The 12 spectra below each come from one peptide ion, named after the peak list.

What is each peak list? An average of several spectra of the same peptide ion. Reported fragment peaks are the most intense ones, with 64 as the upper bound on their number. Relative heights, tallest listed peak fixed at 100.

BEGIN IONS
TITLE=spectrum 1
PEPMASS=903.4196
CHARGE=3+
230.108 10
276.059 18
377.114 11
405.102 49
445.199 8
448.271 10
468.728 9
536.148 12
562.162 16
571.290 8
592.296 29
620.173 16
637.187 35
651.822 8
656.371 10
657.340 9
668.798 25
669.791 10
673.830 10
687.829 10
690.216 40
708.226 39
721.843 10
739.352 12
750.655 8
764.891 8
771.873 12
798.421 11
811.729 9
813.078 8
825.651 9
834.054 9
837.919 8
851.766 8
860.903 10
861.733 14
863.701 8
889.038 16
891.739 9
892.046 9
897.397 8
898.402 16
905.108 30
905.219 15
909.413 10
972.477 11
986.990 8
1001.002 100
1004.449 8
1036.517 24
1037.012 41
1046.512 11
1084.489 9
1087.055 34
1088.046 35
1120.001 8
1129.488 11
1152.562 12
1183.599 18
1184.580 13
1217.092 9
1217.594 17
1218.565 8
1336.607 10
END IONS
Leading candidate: DC(+57.02)EMTAPETTILYPNAGGNIHTFR (prob. 90%)
Theoretical neutral mass: 2707.2370 Da
Explained intensity: 52%
Explained peaks:
| m/z | ion |
|---|---|
| 972.48 | y9+ |
| 1183.60 | y11+ |
| 592.30 | y11++ |
| 673.83 | y12++ |
| 1001.00 | y18++ |
| 1036.52 | y19++ |
| 1087.06 | y20++ |
| 1152.56 | y21++ |
| 1217.09 | y22++ |
| 811.73 | y22+++ |
| 276.06 | b2+ |
| 405.10 | b3+ |
| 536.15 | b4+ |
| 637.19 | b5+ |
| 708.23 | b6+ |
| 721.84 | y13-NH3++ |
| 690.22 | b6-H2O+ |
| 377.11 | a3+ |
| 897.40 | p-H2O+++ |
| 1037.01 | y19++ iso1 |
| 1217.59 | y22++ iso1 |

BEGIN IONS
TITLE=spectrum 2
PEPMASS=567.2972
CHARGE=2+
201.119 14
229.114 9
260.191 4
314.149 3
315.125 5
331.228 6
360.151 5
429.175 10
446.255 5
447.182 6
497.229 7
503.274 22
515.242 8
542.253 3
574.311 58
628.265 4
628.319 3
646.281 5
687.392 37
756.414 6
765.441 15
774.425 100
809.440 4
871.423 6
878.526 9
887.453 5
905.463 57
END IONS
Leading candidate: DLMSIAGDALK (prob. 99%)
Theoretical neutral mass: 1132.5798 Da
Explained intensity: 85%
Explained peaks:
| m/z | ion |
|---|---|
| 260.19 | y2+ |
| 331.23 | y3+ |
| 446.26 | y4+ |
| 503.27 | y5+ |
| 574.31 | y6+ |
| 687.39 | y7+ |
| 774.43 | y8+ |
| 905.46 | y9+ |
| 229.11 | b2+ |
| 360.15 | b3+ |
| 447.18 | b4+ |
| 756.41 | y8-H2O+ |
| 887.45 | y9-H2O+ |
| 429.18 | b4-H2O+ |
| 542.25 | b5-H2O+ |
| 201.12 | a2+ |
| 315.13 | internal AGDA |

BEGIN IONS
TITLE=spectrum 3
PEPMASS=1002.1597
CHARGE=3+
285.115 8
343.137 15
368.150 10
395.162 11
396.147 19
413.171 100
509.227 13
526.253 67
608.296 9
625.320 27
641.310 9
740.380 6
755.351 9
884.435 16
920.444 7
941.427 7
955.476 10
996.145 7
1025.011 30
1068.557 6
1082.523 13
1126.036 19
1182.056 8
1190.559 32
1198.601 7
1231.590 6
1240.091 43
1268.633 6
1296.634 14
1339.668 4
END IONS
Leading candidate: (+42.01)-AGNGAIVESDPLNWGAAAAELAGSHLDEVK (prob. 90%)
Theoretical neutral mass: 3003.4574 Da
Explained intensity: 88%
Organism: Zea mays
Explained peaks:
| m/z | ion |
|---|---|
| 740.38 | y6+ |
| 884.44 | y8+ |
| 955.48 | y9+ |
| 1068.56 | y10+ |
| 1268.63 | y12+ |
| 1339.67 | y13+ |
| 1025.01 | y20++ |
| 1082.52 | y21++ |
| 1126.04 | y22++ |
| 1190.56 | y23++ |
| 1240.09 | y24++ |
| 1296.63 | y25++ |
| 285.12 | b3+ |
| 413.17 | b5+ |
| 526.25 | b6+ |
| 625.32 | b7+ |
| 1182.06 | y23-NH3++ |
| 1231.59 | y24-NH3++ |
| 395.16 | b5-H2O+ |
| 396.15 | b5-NH3+ |
| 509.23 | b6-NH3+ |
| 608.30 | b7-NH3+ |
| 996.15 | p-H2O+++ |

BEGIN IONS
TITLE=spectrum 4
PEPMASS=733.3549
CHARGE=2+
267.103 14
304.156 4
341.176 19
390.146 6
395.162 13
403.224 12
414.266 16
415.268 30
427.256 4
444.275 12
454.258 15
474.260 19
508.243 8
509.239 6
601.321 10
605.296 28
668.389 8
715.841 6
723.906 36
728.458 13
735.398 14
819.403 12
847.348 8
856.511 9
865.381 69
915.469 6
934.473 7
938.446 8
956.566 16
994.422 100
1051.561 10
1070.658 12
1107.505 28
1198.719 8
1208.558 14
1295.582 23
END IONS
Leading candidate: AVSTLEMEMAVER (prob. 99%)
Theoretical neutral mass: 1464.6953 Da
Explained intensity: 55%
Explained peaks:
| m/z | ion |
|---|---|
| 304.16 | y2+ |
| 403.22 | y3+ |
| 474.26 | y4+ |
| 605.30 | y5+ |
| 865.38 | y7+ |
| 994.42 | y8+ |
| 1107.51 | y9+ |
| 1208.56 | y10+ |
| 1295.58 | y11+ |
| 601.32 | b6+ |
| 341.18 | b4-H2O+ |
| 454.26 | b5-H2O+ |

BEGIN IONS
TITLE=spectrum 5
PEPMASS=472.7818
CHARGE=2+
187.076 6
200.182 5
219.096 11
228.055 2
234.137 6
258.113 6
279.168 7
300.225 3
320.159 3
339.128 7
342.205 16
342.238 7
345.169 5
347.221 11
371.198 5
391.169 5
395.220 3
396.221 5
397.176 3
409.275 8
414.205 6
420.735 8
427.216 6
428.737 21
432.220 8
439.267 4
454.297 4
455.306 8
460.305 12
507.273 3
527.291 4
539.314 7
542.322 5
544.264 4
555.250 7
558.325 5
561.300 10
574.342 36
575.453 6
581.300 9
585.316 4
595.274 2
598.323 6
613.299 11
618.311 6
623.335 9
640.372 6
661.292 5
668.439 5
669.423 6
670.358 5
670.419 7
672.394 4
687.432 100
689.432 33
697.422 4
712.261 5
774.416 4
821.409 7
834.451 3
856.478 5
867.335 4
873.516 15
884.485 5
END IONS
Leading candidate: AWLNLISK (prob. 99%)
Theoretical neutral mass: 943.5491 Da
Explained intensity: 46%
Explained peaks:
| m/z | ion |
|---|---|
| 234.14 | y2+ |
| 347.22 | y3+ |
| 460.31 | y4+ |
| 574.34 | y5+ |
| 687.43 | y6+ |
| 873.52 | y7+ |
| 258.11 | b2+ |
| 371.20 | b3+ |
| 598.32 | b5+ |
| 279.17 | y5-NH3++ |
| 669.42 | y6-H2O+ |
| 856.48 | y7-NH3+ |
| 428.74 | y7-NH3++ |
| 581.30 | b5-NH3+ |
| 414.21 | internal WLN |
| 454.30 | internal LNLI |
| 527.29 | internal WLNL |

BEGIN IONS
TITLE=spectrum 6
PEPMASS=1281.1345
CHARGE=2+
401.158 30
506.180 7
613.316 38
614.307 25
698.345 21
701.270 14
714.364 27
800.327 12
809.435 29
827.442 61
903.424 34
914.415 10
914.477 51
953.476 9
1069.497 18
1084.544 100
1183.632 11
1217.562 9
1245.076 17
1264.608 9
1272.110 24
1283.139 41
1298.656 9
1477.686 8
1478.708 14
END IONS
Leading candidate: DGEVLVTISGYEDVPANDEQALVK (prob. 90%)
Theoretical neutral mass: 2560.2544 Da
Explained intensity: 65%
Explained peaks:
| m/z | ion |
|---|---|
| 1084.54 | y10+ |
| 1183.63 | y11+ |
| 1298.66 | y12+ |
| 401.16 | b4+ |
| 613.32 | b6+ |
| 714.36 | b7+ |
| 827.44 | b8+ |
| 914.48 | b9+ |
| 1477.69 | b14+ |
| 809.44 | b8-H2O+ |
| 953.48 | b10-H2O+ |
| 1272.11 | p-H2O++ |
| 1478.71 | b14+ iso1 |

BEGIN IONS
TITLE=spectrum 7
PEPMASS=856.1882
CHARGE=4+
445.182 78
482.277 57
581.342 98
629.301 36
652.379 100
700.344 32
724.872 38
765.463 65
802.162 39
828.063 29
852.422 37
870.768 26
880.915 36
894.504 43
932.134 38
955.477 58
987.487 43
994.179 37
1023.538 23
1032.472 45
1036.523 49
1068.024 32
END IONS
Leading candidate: DTVEIAALKPC(+57.02)HLTIVEEDYTEELAVAHVR (prob. 90%)
Theoretical neutral mass: 3420.7235 Da
Explained intensity: 71%
Explained peaks:
| m/z | ion |
|---|---|
| 482.28 | y4+ |
| 581.34 | y5+ |
| 652.38 | y6+ |
| 765.46 | y7+ |
| 894.50 | y8+ |
| 1023.54 | y9+ |
| 987.49 | y17++ |
| 955.48 | y25+++ |
| 802.16 | y28++++ |
| 445.18 | b4+ |
| 629.30 | b6+ |
| 700.34 | b7+ |
| 724.87 | b13++ |
| 1068.02 | b19++ |

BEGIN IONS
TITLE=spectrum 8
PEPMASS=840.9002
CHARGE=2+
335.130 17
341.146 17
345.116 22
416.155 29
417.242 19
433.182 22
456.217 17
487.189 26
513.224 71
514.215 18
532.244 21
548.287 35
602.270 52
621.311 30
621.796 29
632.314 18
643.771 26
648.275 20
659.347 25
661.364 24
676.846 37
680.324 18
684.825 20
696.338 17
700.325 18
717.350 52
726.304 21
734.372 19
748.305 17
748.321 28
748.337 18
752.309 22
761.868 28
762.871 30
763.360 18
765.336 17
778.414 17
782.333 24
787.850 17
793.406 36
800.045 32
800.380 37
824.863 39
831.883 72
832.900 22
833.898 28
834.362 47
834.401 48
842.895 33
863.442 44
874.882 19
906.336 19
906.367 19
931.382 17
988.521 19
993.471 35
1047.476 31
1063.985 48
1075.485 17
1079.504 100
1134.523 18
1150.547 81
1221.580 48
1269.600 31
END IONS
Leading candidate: ASAETAASEAMLMIER (prob. 99%)
Theoretical neutral mass: 1679.7859 Da
Explained intensity: 33%
Explained peaks:
| m/z | ion |
|---|---|
| 417.24 | y3+ |
| 548.29 | y4+ |
| 661.36 | y5+ |
| 863.44 | y7+ |
| 1079.50 | y9+ |
| 1150.55 | y10+ |
| 1221.58 | y11+ |
| 761.87 | y14++ |
| 602.27 | b7+ |
| 717.35 | y13-H2O++ |
| 341.15 | b4-H2O+ |
| 513.22 | b6-H2O+ |
| 831.88 | p-H2O++ |

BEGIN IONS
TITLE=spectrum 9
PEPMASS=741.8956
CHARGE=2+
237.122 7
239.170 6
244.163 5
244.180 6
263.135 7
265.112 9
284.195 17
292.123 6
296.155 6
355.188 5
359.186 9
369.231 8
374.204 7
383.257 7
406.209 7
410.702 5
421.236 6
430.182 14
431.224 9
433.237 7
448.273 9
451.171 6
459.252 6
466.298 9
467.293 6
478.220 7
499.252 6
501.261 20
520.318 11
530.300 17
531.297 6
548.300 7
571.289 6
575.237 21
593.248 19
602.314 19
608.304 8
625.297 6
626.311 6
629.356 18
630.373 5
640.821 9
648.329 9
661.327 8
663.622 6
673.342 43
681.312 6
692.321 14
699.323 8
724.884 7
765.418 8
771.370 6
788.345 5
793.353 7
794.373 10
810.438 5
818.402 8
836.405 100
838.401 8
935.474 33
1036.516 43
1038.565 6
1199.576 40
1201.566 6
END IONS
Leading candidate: ALVYTVYATAADPK (prob. 99%)
Theoretical neutral mass: 1481.7766 Da
Explained intensity: 52%
Explained peaks:
| m/z | ion |
|---|---|
| 244.16 | y2+ |
| 359.19 | y3+ |
| 501.26 | y5+ |
| 602.31 | y6+ |
| 673.34 | y7+ |
| 836.41 | y8+ |
| 935.47 | y9+ |
| 1036.52 | y10+ |
| 1199.58 | y11+ |
| 284.20 | b3+ |
| 548.30 | b5+ |
| 810.44 | b7+ |
| 818.40 | y8-H2O+ |
| 640.82 | y12-H2O++ |
| 629.36 | b6-H2O+ |
| 237.12 | internal YT-CO |
| 263.14 | internal VY |
| 265.11 | internal YT |

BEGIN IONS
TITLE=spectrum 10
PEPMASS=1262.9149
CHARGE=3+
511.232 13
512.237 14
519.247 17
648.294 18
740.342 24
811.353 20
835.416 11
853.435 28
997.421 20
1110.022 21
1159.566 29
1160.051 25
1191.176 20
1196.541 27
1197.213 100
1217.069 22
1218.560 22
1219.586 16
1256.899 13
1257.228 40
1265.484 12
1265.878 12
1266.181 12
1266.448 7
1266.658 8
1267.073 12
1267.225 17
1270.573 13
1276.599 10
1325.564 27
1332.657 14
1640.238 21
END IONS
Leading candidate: AGAPVDQTIATLAAHLDQGDC(+57.02)IVDGGNEWYENTER (prob. 90%)
Theoretical neutral mass: 3785.7227 Da
Explained intensity: 49%
Explained peaks:
| m/z | ion |
|---|---|
| 519.25 | y4+ |
| 648.29 | y5+ |
| 811.35 | y6+ |
| 997.42 | y7+ |
| 1196.54 | y32+++ |
| 511.23 | b6+ |
| 740.34 | b8+ |
| 853.44 | b9+ |
| 1110.02 | b22++ |
| 1159.57 | b23++ |
| 1217.07 | b24++ |
| 835.42 | b9-H2O+ |
| 1256.90 | p-H2O+++ |
| 1257.23 | p-NH3+++ |
| 1160.05 | b23++ iso1 |

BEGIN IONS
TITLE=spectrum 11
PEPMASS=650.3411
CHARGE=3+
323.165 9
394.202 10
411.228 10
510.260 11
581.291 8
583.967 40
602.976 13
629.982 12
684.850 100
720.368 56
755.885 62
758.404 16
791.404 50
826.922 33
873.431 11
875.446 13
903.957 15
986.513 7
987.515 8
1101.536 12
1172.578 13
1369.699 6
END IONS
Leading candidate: AAGPAAAAPVADLDGRPATEK (prob. 99%)
Theoretical neutral mass: 1948.0014 Da
Explained intensity: 91%
Explained peaks:
| m/z | ion |
|---|---|
| 758.40 | y7+ |
| 873.43 | y8+ |
| 986.51 | y9+ |
| 1101.54 | y10+ |
| 1172.58 | y11+ |
| 684.85 | y13++ |
| 720.37 | y14++ |
| 755.89 | y15++ |
| 791.40 | y16++ |
| 826.92 | y17++ |
| 875.45 | y18++ |
| 583.97 | y18+++ |
| 903.96 | y19++ |
| 602.98 | y19+++ |
| 510.26 | b7+ |
| 581.29 | b8+ |
| 987.52 | y9+ iso1 |

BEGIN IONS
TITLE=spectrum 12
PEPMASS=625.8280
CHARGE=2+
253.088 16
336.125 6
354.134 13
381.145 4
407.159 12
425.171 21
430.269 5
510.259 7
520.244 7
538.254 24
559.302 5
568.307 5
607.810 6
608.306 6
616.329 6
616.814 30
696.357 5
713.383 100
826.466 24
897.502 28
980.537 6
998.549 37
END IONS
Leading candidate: DHTALPGEALAR (prob. 99%)
Theoretical neutral mass: 1249.6415 Da
Explained intensity: 96%
Explained peaks:
| m/z | ion |
|---|---|
| 430.27 | y4+ |
| 559.30 | y5+ |
| 616.33 | y6+ |
| 713.38 | y7+ |
| 826.47 | y8+ |
| 897.50 | y9+ |
| 998.55 | y10+ |
| 568.31 | y11++ |
| 253.09 | b2+ |
| 354.13 | b3+ |
| 425.17 | b4+ |
| 538.25 | b5+ |
| 696.36 | y7-NH3+ |
| 980.54 | y10-H2O+ |
| 336.13 | b3-H2O+ |
| 407.16 | b4-H2O+ |
| 520.24 | b5-H2O+ |
| 510.26 | a5+ |
| 616.81 | p-H2O++ |

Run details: Organism of origin: Zea mays. Tandem mass spectra were obtained by CID.